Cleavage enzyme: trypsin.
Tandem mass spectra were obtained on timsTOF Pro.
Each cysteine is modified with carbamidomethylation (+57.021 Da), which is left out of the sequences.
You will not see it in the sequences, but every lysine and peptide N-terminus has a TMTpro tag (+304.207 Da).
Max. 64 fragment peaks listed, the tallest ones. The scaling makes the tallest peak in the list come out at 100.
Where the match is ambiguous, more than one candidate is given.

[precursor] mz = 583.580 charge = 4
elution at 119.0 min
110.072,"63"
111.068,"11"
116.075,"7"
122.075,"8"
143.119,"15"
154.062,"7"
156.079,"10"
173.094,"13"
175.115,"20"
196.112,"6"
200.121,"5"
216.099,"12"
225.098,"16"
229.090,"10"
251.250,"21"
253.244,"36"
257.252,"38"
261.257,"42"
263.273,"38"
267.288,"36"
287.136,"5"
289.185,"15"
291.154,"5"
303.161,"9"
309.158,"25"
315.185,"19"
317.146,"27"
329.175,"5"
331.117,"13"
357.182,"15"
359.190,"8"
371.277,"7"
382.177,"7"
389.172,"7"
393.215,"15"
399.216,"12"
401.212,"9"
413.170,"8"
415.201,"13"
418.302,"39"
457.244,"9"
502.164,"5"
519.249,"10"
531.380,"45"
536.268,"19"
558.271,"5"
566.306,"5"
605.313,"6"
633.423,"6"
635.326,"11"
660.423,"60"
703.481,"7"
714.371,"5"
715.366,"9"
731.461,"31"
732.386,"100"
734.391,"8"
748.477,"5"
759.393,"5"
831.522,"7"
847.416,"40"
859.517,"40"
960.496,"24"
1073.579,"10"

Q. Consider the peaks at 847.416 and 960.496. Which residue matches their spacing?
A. Here the gap is 113.080, a match for leucine or isoleucine (L/I) with its residue mass of 113.084.

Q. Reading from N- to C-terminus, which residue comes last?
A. Residue: arginine (R).

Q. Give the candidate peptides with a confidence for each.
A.
1. LLEAQIATGGIIDPVHSHR 0.99

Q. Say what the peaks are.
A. 110.072 immonium H, 216.099 internal TGG, 225.098 internal HS, 287.136 internal ATGG, 382.177 y3-NH3, 415.201 y7-H2O^2, 418.302 b1, 531.380 b2, 536.268 y4, 635.326 y5, 660.423 b3, 714.371 y6-H2O, 715.366 y6-NH3, 731.461 b4, 732.386 y6, 831.522 a5, 847.416 y7, 859.517 b5, 960.496 y8, 1073.579 y9

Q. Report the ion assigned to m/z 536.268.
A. The signal at m/z 536.268 is annotated y4: the last 4 residues (HSHR), charge 1+.

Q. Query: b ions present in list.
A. b1, b2, b3, b4 and b5.

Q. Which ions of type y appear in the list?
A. y4, y5, y6, y7, y8 and y9.